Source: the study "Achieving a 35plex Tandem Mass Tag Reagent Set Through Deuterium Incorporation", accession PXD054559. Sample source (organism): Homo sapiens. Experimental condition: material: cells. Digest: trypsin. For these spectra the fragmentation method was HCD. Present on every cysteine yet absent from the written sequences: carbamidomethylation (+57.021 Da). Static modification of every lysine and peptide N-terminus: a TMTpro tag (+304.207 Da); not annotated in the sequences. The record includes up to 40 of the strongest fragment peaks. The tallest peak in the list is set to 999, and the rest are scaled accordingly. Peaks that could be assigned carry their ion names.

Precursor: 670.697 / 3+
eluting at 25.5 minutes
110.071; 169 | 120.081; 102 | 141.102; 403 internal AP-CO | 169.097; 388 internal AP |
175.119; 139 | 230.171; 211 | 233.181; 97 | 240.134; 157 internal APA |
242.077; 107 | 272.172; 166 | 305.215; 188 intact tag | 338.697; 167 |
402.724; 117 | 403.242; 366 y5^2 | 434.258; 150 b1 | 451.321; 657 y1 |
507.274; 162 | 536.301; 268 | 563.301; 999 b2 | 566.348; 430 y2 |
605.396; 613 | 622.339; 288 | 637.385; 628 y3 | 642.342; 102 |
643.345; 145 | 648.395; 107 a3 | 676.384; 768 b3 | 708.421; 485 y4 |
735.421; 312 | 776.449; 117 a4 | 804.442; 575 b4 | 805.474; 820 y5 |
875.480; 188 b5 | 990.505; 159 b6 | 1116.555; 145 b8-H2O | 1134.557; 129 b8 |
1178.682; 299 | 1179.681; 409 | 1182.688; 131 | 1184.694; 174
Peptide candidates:
#1 EELQAN[Deamidated]GSAPAADK (99%)
Modified residues: deamidation on N6 | Chemical formula: C73[13C]14H142N18[15N]4O31 | Calculated monoisotopic mass: 2009.0562 Da | Explained intensity: 65% | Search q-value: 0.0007 | From protein: Myristoylated alanine-rich C-kinase substrate (MARCKS, P29966) | Precursor neutral mass: 2009.069 Da | Order taken from the database: G7-S8